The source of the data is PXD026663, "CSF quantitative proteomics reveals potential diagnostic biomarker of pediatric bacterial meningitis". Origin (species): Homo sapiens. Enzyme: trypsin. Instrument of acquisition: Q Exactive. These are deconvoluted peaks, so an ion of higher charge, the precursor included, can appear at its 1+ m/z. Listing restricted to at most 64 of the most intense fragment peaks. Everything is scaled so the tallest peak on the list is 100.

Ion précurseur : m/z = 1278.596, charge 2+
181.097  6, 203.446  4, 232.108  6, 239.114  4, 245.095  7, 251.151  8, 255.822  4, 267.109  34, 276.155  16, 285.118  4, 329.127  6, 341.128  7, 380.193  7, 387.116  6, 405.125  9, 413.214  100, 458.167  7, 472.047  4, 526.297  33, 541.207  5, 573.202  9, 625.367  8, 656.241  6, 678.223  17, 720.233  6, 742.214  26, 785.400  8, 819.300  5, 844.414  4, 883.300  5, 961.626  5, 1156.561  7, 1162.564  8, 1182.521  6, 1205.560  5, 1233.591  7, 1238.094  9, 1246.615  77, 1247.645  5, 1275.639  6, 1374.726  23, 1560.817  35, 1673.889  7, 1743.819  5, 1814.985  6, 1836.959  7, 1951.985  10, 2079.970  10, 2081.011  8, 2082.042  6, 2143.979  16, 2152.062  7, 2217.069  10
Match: unassigned